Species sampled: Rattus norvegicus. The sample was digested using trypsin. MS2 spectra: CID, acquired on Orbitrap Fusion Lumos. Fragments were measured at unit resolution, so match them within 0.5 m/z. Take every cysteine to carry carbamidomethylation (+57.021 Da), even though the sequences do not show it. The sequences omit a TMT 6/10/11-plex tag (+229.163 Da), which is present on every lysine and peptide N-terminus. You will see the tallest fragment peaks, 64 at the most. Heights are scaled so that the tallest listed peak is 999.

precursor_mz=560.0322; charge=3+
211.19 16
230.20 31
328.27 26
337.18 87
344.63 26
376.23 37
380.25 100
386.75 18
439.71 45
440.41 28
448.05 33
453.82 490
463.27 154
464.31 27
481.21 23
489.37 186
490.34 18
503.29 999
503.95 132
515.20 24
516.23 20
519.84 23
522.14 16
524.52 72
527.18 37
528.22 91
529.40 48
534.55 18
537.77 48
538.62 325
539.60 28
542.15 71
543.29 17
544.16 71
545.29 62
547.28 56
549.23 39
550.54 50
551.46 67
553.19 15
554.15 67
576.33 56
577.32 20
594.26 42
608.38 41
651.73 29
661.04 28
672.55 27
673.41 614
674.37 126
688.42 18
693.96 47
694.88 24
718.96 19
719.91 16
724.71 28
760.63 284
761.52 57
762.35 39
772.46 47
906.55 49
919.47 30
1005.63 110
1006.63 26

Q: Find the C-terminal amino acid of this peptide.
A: It is lysine (K).

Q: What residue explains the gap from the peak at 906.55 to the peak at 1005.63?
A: The spacing of 99.08 matches valine (V), whose residue mass is 99.07.

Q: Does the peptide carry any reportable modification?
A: No, there is none to report.

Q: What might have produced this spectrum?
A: {"KTAFVPLSK": "secure"}

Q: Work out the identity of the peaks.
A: 503.29 = b5++ | 673.41 = y4 | 453.82 = b4++ | 463.27 = y2 | 674.37 = y4 iso1 | 1005.63 = b5 | 380.25 = b3++ | 337.18 = y4++ | 576.33 = y3 | 906.55 = b4 | 772.46 = y5 | 608.38 = b7++ | 376.23 = y1 | 919.47 = y6 | 464.31 = y2 iso1 | 1006.63 = b5 iso1 | 577.32 = y3 iso1 | 688.42 = b2

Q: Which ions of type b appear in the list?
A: b2, b3, b4, b5 and b7.

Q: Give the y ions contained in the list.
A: y1, y2, y3, y4, y5 and y6.

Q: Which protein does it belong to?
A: Napsin A aspartic peptidase (Napsa, F7FL28), residues 60 to 68.

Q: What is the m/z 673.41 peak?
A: Ion: y4. m/z: 673.41. Corresponds to the last 4 residues (PLSK), charge 1+.